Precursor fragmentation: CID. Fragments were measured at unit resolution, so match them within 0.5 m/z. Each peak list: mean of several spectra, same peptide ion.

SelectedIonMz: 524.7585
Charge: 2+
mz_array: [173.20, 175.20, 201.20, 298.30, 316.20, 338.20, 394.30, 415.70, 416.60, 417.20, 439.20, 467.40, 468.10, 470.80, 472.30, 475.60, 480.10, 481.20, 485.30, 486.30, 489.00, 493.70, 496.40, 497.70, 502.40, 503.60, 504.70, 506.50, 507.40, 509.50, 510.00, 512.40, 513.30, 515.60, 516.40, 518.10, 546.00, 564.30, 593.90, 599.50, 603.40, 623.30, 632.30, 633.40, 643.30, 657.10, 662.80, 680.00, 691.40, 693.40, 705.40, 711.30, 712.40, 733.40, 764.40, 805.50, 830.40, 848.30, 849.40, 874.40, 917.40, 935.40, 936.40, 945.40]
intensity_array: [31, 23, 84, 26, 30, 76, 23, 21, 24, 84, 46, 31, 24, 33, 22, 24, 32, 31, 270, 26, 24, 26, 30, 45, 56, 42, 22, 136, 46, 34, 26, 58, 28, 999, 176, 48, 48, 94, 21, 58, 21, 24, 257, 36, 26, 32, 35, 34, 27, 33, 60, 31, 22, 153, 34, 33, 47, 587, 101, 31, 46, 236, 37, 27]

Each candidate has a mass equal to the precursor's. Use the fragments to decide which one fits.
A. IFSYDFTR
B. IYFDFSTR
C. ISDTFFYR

C

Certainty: 0.99
Assignments:
173.20 a2
175.20 y1
201.20 b2
316.20 b3
338.20 y2
417.20 b4
485.30 y3
486.30 y3 isotope
515.60 prec-H2O++
564.30 b5
632.30 y4
633.40 y4 isotope
693.40 b6-H2O
711.30 b6
733.40 y5
830.40 y6-H2O
848.30 y6
849.40 y6 isotope
874.40 b7
917.40 y7-H2O
935.40 y7
936.40 y7 isotope